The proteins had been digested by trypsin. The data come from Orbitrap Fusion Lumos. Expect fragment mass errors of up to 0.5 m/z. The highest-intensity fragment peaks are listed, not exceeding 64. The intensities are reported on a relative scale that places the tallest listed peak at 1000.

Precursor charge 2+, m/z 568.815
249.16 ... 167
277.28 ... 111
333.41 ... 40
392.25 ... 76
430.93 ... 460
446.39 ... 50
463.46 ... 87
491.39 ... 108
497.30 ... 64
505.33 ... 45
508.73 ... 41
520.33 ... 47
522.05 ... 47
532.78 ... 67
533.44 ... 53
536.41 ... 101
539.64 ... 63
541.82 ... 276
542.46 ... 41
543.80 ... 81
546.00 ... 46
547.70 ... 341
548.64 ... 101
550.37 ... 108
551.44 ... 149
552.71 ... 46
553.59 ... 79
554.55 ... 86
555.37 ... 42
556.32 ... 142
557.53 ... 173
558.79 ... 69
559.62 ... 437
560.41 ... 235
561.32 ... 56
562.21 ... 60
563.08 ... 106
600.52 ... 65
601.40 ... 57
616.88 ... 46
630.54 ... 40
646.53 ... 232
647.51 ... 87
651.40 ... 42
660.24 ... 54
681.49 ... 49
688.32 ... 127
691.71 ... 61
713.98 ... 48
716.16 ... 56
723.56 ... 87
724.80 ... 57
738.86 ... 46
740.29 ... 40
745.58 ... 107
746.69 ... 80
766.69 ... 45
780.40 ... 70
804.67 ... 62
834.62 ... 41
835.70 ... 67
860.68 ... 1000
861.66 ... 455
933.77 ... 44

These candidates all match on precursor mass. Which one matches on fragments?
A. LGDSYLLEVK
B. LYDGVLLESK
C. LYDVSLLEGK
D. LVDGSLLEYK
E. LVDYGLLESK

Final answer: C, LYDVSLLEGK. Totals of matched b and y ions: 2 for A, 7 for B, 13 for C, 2 for D and 3 for E.

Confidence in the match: 0.99
Fragment assignments: a2+ at 249.16, b2+ at 277.28, y3+ at 333.41, b3+ at 392.25, y8++ at 430.93, y4+ at 446.39, a4+ at 463.46, b4+ at 491.39, y5-NH3+ at 542.46, a5+ at 550.37, y5+ at 559.62, y6+ at 646.53, y6+ isotope at 647.51, y7+ at 745.58, b7+ at 804.67, y8+ at 860.68, y8+ isotope at 861.66, b8+ at 933.77